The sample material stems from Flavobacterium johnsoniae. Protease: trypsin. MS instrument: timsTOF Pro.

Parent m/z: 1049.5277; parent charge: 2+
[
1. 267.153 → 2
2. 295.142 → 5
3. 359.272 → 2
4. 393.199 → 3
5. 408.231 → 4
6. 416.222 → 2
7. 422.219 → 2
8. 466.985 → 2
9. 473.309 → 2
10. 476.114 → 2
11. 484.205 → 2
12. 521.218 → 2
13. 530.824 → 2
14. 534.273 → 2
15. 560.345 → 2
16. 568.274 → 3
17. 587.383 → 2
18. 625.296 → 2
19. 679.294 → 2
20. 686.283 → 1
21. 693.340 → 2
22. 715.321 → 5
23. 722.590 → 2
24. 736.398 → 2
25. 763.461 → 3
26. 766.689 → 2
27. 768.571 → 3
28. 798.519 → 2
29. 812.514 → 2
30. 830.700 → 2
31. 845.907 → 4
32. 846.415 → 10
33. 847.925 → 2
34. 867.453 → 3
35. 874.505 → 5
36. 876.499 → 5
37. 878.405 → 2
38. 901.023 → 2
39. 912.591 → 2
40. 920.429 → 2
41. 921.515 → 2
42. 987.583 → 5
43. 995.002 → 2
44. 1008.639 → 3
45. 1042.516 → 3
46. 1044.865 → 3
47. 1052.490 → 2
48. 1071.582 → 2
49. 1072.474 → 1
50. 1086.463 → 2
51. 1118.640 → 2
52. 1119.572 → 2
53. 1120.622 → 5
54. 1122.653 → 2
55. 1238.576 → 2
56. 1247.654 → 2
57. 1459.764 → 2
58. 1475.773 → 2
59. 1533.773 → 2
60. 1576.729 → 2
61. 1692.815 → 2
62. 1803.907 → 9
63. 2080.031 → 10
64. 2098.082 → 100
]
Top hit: FFLC(cam)GPEEMINTVSNVLK
ID confidence: very high
Error: +6.4 ppm
Intensity explained: 16%
Bonds covered: 9 of 17
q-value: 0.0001
Measured neutral mass: 2097.041 Da
Fragment ions: 267.153 -> a2 | 295.142 -> b2 | 359.272 -> y3 | 408.231 -> b3 | 473.309 -> y4 | 560.345 -> y5 | 845.907 -> y15^2 | 874.505 -> y8 | 987.583 -> y9 | 1118.640 -> y10 | 1247.654 -> y11 | 1803.907 -> y16